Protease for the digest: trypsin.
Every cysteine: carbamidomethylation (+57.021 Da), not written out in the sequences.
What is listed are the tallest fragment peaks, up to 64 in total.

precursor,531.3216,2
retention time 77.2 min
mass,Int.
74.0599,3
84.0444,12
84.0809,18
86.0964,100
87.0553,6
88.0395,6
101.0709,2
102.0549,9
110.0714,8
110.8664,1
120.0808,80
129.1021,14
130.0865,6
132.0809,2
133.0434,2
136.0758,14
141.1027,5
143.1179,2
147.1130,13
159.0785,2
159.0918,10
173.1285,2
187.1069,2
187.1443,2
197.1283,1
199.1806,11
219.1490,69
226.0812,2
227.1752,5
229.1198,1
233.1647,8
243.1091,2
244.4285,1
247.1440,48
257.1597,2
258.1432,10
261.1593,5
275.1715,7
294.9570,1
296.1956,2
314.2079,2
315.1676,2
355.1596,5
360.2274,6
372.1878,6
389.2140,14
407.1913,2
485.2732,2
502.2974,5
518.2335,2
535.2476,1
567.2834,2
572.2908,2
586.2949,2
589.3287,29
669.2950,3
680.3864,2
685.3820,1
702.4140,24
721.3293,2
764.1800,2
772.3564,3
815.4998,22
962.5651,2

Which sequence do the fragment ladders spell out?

With m/z 531.3216 and charge 2+, the precursor has a neutral mass of 1060.629 Da.

y series, C-terminal residue first, counted from water plus a proton (19.018):
y1 147.1130: +128.0952 = K
y2 275.1715: +128.0585 = Q
y3 389.2140: +114.0425 = N
y4 502.2974: +113.0834 = L/I
y5 589.3287: +87.0313 = S
y6 702.4140: +113.0853 = L/I
y7 815.4998: +113.0858 = L/I
y8 962.5651: +147.0653 = F
Mass difference, last y ion to MH+: 99.07 = V

The b series goes from the N-terminus, and its starting value is a proton (1.007):
b2 247.1440: +246.1367 = tentatively F + V, order unknown
b3 360.2274: +113.0834 = L/I

The spectrum is assigned to VFIISLNQK, calculated mass 1060.628 Da. The mass differences alone cannot distinguish L from I.

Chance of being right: 0.99
Ions assigned:
84.0444	Q-NH3 immonium
84.0809	K-NH3 immonium
86.0964	L/I immonium
87.0553	N immonium
101.0709	Q immonium
120.0808	F immonium
129.1021	y1-H2O
130.0865	y1-NH3
147.1130	y1
199.1806	int II-CO
219.1490	a2
227.1752	int II
233.1647	int FI-CO
243.1091	int NQ
247.1440	b2
257.1597	y2-H2O
258.1432	y2-NH3
261.1593	int FI
275.1715	y2
296.1956	int IIS-H2O
314.2079	int IIS
315.1676	int SLN
360.2274	b3
372.1878	y3-NH3
389.2140	y3
485.2732	y4-NH3
502.2974	y4
589.3287	y5
685.3820	y6-NH3
702.4140	y6
815.4998	y7
962.5651	y8